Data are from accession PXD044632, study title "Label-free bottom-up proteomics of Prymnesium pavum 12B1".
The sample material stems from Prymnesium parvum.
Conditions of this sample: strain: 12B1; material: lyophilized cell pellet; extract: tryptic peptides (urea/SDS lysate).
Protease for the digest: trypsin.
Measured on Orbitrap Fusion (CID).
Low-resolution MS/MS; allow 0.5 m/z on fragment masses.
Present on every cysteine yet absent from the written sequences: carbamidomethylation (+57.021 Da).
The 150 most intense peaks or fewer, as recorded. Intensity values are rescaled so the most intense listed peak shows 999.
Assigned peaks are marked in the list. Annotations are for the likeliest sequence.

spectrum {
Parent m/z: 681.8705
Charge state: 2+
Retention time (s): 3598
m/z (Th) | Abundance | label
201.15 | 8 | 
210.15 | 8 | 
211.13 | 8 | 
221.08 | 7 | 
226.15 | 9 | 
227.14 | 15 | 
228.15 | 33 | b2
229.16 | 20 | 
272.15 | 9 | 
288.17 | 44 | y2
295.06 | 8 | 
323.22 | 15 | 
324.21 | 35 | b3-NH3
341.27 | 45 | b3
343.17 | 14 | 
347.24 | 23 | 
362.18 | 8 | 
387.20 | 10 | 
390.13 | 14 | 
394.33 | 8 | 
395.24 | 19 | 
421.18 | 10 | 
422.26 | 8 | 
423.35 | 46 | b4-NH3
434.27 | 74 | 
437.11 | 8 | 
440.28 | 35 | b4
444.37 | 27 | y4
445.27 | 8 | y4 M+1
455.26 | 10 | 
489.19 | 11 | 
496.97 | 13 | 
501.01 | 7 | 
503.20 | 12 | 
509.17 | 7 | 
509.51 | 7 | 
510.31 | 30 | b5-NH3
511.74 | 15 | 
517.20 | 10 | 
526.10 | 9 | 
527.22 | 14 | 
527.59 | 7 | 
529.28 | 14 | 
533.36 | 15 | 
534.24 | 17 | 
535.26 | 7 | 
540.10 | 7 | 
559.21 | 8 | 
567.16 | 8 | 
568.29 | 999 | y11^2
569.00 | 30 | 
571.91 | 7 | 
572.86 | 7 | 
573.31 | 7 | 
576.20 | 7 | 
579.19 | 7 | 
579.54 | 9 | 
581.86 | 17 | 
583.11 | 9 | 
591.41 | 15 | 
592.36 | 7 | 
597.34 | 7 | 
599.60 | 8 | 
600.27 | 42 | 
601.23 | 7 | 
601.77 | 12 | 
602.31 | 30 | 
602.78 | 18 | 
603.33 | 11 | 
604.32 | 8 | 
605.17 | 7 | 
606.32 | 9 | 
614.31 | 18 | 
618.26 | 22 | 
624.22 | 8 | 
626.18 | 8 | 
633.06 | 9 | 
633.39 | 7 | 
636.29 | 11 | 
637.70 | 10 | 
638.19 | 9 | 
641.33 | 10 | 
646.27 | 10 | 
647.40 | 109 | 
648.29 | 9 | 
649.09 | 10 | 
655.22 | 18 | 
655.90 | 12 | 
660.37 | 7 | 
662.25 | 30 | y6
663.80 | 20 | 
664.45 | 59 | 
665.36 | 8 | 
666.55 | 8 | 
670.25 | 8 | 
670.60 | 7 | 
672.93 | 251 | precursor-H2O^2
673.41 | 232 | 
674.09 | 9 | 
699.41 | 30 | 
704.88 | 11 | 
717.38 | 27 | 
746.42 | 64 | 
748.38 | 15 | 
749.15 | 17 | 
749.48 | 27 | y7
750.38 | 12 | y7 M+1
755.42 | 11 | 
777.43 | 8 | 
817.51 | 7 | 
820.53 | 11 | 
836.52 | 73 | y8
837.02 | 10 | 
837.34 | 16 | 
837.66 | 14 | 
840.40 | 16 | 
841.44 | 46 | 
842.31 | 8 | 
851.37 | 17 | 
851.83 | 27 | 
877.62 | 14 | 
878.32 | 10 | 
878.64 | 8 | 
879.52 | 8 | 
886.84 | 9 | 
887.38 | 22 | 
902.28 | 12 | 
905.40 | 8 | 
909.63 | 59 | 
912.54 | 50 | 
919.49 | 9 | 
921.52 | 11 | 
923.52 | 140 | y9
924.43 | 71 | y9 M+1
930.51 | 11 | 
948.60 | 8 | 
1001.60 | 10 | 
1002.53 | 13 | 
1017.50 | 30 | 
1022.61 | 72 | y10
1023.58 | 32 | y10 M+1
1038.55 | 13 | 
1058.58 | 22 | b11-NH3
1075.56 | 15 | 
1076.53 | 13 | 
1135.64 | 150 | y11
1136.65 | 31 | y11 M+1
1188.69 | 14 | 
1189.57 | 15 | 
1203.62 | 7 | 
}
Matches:
1) QVIVSSSAM(+15.99)GVLR [0.99]
Modified residues: oxidation on M9 | Theoretical neutral mass: 1361.7337 Da | Precursor mass error: -5.3 ppm | Intensity explained: 51% | Bonds covered: 8 of 12 | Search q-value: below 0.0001